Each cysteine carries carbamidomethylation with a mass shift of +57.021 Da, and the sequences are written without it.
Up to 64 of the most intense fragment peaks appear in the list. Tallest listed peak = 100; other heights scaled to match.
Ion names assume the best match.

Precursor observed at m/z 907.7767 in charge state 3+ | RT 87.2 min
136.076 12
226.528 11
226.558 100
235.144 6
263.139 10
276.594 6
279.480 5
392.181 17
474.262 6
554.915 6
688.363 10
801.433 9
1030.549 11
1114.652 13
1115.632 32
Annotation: 474.262 is y4, 688.363 is y6 +VD, 263.139 is b2 +YV, 392.181 is b3 +E, 235.144 is a2, 136.076 is immonium Y
Suggested sequence: YVEVPGGSNNNNYANVDLIVDVAER
Certainty: 60%

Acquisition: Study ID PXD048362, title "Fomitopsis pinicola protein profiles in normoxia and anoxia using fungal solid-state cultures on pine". The sample was prepared from Fomitopsis pinicola. The protease here was trypsin. Tandem mass spectra were obtained on Orbitrap Exploris 480.